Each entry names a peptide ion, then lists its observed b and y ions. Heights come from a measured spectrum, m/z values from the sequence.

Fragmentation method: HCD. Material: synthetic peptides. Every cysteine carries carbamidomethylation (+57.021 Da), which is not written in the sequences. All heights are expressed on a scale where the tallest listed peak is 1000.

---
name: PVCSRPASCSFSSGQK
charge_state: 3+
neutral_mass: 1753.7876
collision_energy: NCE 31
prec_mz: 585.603
mass: [147.113,197.128,275.171,332.193,419.225,494.214,506.257,551.742,656.309,699.825,740.357,779.840,829.375,900.388,1155.510]
RelativeIntensity: [213,140,33,51,29,34,72,31,33,118,70,1000,427,34,35]
ann: ["y1+","b2+","y2+","y3+","y4+","y9++","y5+","b10++","y12++","y13++","y7+","y14++","y15++","y8+","y11+"]

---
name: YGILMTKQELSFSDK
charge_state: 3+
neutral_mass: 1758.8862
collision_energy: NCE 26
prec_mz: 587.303
mass: [147.113,221.092,262.140,334.176,348.682,349.172,447.260,496.240,532.776,541.280,578.301,583.272,591.804,657.324,679.348,696.356,706.368,713.866,770.408,798.919,807.398,825.399,953.457,1064.544,1081.552,1182.600]
RelativeIntensity: [44,254,30,273,9,61,44,55,44,80,25,261,243,601,9,120,31,1000,272,702,9,89,109,39,32,49]
ann: ["y1+","b2+","y2+","b3+","y6++","y3+","b4+","y4+","b9++","y9++","b5+","y5+","y10++","y11++","b6+","y6+","b12++","y12++","y13++","y14++","b14++","y7+","y8+","b9+","y9+","y10+"]

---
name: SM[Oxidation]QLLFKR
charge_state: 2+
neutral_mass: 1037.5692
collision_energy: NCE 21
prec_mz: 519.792
mass: [175.119,235.075,303.214,363.133,402.758,450.282,476.217,563.366,589.301,676.450,736.370,804.509]
RelativeIntensity: [420,693,195,428,223,551,342,654,194,438,125,1000]
ann: ["y1+","b2+","y2+","b3+","y6++","y3+","b4+","y4+","b5+","y5+","b6+","y6+"]

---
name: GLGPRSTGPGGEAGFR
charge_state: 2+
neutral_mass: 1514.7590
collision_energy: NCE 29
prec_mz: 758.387
mass: [171.113,175.119,322.187,379.209,450.246,481.288,533.767,568.320,569.286,579.289,597.797,636.310,644.823,669.368,671.331,673.334,693.331,726.389,729.876,790.384,823.442,847.406,880.464,937.485,948.453,1035.485,1066.528,1137.565,1194.586,1341.655]
RelativeIntensity: [49,450,56,65,1000,149,99,64,42,66,125,385,128,125,50,221,70,218,52,334,43,460,79,87,331,465,901,241,259,270]
ann: ["b2+","y1+","y2+","y3+","y4+","b5+","b12++","b6+","b13++","y5+","b14++","y6+","y13++","b7+","b15++","y14++","y7+","b8+","y15++","y8+","b9+","y9+","b10+","b11+","y10+","y11+","b12+","b13+","b14+","b15+"]

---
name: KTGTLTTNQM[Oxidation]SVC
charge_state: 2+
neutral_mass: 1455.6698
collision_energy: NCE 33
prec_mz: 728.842
mass: [179.048,230.150,278.117,287.171,352.203,365.149,388.219,409.224,473.254,501.303,512.184,546.771,590.287,602.351,703.398,817.441,945.500,1092.535,1179.567,1278.636]
RelativeIntensity: [1000,35,242,19,7,40,40,31,74,128,29,71,25,117,72,107,133,36,60,27]
ann: ["y1+","b2+","y2+","b3+","b7++","y3+","b4+","b8++","b9++","b5+","y4+","b10++","b11++","b6+","b7+","b8+","b9+","b10+","b11+","b12+"]

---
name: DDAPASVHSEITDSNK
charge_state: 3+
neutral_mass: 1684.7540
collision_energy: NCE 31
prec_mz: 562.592
mass: [147.113,231.061,261.156,302.098,348.188,399.151,463.215,515.744,564.262,565.278,608.794,644.312,677.346,692.839,728.357,785.871,806.389,893.421,1030.480,1129.548,1216.580]
RelativeIntensity: [39,650,15,123,106,10,31,99,85,44,140,299,65,1000,215,8,43,187,157,11,13]
ann: ["y1+","b2+","y2+","b3+","y3+","b4+","y4+","y9++","y5+","y10++","y11++","y12++","y6+","y13++","y14++","y15++","y7+","y8+","y9+","y10+","y11+"]